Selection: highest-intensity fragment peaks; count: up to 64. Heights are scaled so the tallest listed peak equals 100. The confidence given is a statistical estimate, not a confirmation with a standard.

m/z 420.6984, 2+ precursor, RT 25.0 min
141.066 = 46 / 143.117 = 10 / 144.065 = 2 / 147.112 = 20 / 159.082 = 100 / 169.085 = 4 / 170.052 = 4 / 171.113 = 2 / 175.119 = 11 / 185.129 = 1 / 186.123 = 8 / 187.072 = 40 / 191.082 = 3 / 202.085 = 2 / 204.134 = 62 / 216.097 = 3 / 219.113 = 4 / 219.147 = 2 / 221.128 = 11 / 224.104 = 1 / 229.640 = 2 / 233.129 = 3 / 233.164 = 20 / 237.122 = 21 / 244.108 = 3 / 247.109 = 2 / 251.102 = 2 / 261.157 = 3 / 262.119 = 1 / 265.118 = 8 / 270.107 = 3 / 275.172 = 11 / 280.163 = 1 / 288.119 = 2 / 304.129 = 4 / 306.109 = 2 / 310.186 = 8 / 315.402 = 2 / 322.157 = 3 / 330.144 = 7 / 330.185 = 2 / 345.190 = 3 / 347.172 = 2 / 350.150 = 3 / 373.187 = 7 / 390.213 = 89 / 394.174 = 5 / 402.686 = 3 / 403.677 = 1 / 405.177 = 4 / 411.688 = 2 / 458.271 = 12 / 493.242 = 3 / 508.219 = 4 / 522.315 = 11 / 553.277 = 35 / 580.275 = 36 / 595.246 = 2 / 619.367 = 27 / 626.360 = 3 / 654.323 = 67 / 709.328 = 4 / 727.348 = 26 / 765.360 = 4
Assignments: y3 (390.213), y5 (654.323), y2 (204.134), b2 (187.072), y4 (553.277), int. TY-CO (237.122), y1 (147.112), int. TY (265.118), y2-H2O (186.123), y3-NH3 (373.187), y6-H2O (765.360), int. TYWG (508.219), b3-H2O (270.107), int. YW (350.150), int. WG (244.108), int. YW-CO (322.157), b3 (288.119), precursor-H2O++ (411.688), int. TY-H2O (247.109)
Interpretation: GETYWGK
Certainty: 98%
Next best: nothing close
Modified residues: none
Mass error: +1.0 ppm
Explained intensity: 48%
Taxon: Arabidopsis thaliana
Measured neutral mass: 839.382 Da
Probable co-eluting peptide: IFSSMAGK [z=2] - y3 (275.172), y5 (493.242), y6 (580.275), y7 (727.348)

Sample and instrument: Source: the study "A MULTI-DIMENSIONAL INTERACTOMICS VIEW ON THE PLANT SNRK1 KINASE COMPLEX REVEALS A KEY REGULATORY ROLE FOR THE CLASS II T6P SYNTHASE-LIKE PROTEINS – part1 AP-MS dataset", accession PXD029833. The sample was sourced from Arabidopsis thaliana. Protease used: trypsin.